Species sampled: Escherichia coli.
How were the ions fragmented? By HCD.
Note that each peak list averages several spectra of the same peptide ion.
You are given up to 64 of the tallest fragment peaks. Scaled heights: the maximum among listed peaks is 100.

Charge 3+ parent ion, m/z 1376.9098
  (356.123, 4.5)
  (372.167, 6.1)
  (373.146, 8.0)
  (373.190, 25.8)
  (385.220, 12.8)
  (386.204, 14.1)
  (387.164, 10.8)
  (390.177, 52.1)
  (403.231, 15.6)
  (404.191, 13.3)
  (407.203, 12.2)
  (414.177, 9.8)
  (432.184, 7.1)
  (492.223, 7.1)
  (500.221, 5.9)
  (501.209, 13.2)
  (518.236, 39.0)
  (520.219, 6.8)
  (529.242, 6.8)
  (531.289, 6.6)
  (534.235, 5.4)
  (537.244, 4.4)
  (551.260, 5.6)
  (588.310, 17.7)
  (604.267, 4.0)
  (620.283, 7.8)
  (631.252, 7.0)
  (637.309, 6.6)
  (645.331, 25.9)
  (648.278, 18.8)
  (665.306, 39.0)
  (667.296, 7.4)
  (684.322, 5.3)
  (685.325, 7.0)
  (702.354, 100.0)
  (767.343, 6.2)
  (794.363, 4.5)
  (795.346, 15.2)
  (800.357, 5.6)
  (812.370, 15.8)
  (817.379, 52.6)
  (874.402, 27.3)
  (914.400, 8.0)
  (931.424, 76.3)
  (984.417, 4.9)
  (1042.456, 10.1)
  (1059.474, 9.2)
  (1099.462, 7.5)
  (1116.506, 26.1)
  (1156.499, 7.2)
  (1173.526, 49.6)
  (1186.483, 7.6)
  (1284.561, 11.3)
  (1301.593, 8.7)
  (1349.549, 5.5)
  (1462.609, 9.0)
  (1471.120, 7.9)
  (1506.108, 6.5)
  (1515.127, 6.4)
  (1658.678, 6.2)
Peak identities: 403.231: y3 +QQK, 531.289: y4 +Q, 588.310: y5 +G, 645.331: y6 +G, 702.354: y7 +G, 817.379: y8 +N[Deamidated], 874.402: y9 +G, 931.424: y10 +G, 1059.474: y11 +Q, 1116.506: y12 +G, 1173.526: y13 +G, 1301.593: y14 +Q, 404.191: b3 +FQQ, 551.260: b4 +F, 385.220: y3-18, 386.204: y3-17, 685.325: y7-17, 800.357: y8-17, 914.400: y10-17, 1042.456: y11-17, 1156.499: y13-17, 1284.561: y14-17, 387.164: b3-17, 534.235: b4-17, 373.190: int PFQ
Candidate peptides:
- FQQFFGDDSPFC[Carbamidomethyl]QEGSPFQSSPFC[Carbamidomethyl]QGGQGGN[Deamidated]GGGQQQK 0.90
PTMs: carbamidomethylation on C12, carbamidomethylation on C24 and deamidation on N31; Elemental formula: C177H246N50O62S2; Bond coverage: 14 of 37; Protein: Periplasmic serine endoprotease DegP (degP, P0C0V0)